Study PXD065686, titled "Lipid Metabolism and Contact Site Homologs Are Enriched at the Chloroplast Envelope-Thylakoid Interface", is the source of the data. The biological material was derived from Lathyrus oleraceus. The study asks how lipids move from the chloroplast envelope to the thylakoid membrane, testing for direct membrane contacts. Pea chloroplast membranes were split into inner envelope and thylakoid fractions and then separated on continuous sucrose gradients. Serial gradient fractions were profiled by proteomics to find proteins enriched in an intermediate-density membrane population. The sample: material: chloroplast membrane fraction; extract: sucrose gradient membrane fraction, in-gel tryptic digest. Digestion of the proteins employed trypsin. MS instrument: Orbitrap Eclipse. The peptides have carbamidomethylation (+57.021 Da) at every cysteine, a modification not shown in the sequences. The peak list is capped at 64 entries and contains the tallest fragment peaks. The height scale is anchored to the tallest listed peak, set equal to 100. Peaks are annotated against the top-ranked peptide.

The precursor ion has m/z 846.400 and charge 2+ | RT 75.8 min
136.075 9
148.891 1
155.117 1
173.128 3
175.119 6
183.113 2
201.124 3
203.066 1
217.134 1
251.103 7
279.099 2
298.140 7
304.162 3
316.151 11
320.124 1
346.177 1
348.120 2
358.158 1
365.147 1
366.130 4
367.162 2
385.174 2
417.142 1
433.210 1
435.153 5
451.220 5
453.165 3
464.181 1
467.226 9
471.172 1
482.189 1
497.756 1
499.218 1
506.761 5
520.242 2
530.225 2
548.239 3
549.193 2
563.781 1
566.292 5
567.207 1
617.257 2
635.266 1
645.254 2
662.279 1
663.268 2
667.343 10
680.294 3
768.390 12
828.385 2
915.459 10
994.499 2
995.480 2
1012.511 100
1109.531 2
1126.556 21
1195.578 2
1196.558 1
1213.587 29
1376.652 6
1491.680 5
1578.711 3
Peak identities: 136.075 immonium Y, 173.128 a2, 175.119 y1, 183.113 b2-H2O, 201.124 b2, 203.066 SD internal, 251.103 YS internal, 279.099 DY internal, 298.140 b3-H2O, 304.162 y2, 316.151 b3, 346.177 PFT internal, 348.120 SDY-H2O internal, 365.147 YSN internal, 366.130 SDY internal, 453.165 SDYS internal, 467.226 y3, 497.756 y8-H2O(2+), 506.761 y8(2+), 548.239 b5-H2O, 563.781 y9(2+), 566.292 y4, 662.279 b6-H2O, 663.268 b6-NH3, 667.343 y5, 680.294 b6, 768.390 y6, 915.459 y7, 994.499 y8-H2O, 995.480 y8-NH3, 1012.511 y8, 1109.531 y9-NH3, 1126.556 y9, 1195.578 y10-H2O, 1196.558 y10-NH3, 1213.587 y10, 1376.652 y11, 1491.680 y12, 1578.711 y13
Top candidate: ISDYSNPFTTVYER (99%)
Modifications: none; Elemental formula: C76H110N18O26; Calculated mass: 1690.7839 Da; Explained intensity: 88%; Backbone bonds with an ion: 13 of 13; Neutral mass: 1690.785 Da; Residues whose order the peaks leave open: none